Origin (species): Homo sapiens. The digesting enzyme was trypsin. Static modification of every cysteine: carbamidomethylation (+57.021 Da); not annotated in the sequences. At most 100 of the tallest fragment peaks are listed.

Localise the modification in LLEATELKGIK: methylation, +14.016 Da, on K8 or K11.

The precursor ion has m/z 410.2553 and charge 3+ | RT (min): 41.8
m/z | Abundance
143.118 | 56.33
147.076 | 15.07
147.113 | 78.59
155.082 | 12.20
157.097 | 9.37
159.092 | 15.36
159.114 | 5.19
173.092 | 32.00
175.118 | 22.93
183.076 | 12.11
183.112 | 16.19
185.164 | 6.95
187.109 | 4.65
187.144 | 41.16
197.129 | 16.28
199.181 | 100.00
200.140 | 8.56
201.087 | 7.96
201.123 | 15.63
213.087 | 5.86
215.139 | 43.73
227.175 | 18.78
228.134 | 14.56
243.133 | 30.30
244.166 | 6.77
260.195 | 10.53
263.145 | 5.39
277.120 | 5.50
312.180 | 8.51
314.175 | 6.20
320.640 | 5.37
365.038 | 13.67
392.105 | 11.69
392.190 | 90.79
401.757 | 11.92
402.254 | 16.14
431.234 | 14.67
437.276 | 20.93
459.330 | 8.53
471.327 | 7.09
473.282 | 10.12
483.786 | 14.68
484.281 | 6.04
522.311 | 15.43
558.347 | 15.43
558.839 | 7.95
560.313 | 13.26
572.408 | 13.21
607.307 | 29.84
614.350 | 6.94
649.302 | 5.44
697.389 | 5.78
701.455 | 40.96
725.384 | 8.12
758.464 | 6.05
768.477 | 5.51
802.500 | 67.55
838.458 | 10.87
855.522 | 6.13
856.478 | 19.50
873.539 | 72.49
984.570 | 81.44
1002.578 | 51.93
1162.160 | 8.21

When tested against y1 at 147.113, y3++ at 159.114 and y2 at 260.195, the placement at K8 holds and the placement at K11 does not. The modification resides on K8; written in full, LLEATELK[+14.0157]GIK.

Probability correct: 85%
Peak annotations: y1 at 147.11 | internal AT-H2O at 155.08 | y3++ at 159.11 | internal AT at 173.09 | internal EA-H2O at 183.08 | a2 at 199.18 | internal K[+14.0157]G at 200.14 | internal EA at 201.09 | internal LE-CO at 215.14 | b2 at 227.18 | internal LE at 243.13 | y2 at 260.20 | y7++ at 401.76 | y8++ at 437.28 | y4 at 459.33 | y10++ at 558.35 | y5 at 572.41 | y6 at 701.46 | y7 at 802.50 | y8-H2O at 855.52 | y8 at 873.54 | y9-H2O at 984.57 | y9 at 1002.58